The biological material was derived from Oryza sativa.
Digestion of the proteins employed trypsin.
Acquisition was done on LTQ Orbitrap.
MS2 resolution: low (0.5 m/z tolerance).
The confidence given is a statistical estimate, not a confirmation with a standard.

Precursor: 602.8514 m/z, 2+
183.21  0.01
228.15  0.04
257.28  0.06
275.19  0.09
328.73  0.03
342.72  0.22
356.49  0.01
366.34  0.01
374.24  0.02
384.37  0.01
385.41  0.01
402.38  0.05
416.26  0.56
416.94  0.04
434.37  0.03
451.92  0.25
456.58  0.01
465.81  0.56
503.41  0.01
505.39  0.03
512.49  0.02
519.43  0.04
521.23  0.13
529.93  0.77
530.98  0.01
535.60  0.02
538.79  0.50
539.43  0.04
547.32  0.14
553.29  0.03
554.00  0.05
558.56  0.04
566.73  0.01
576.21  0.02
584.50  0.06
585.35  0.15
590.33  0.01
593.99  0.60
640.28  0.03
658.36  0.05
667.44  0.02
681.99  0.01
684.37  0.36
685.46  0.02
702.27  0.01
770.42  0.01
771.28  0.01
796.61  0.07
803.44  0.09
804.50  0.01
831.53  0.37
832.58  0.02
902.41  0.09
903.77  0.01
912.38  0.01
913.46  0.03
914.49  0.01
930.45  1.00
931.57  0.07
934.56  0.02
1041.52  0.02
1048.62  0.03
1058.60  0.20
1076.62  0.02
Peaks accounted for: y2-18 at 257.28; y2 at 275.19; b5^2+ at 342.72; y3 at 374.24; b3-18 or b6^2+ at 416.26; b7^2+ at 465.81; y4 at 521.23; b8^2+ at 529.93; b4 at 547.32; precursor-18^2+ at 593.99; y5 at 658.36; b5-17 at 667.44; b5 at 684.37; b5 M+1 at 685.46; a6 at 803.44; b6 at 831.53; b6 M+1 at 832.58; a7 at 902.41; b7-17 at 913.46; b7-17 M+1 at 914.49; b7 at 930.45; b7 M+1 at 931.57; y8 at 1048.62; b8 at 1058.60
Match: RNYLHFVKK
ID confidence: 0.99
Competing matches: n/a
Modified residues: none
Chemical formula: C57H89N17O12
Calculated mass: 1203.6877 Da
Bonds covered: 6 of 8
Observed mass: 1203.688 Da
Residues the ladder does not order: N2-L4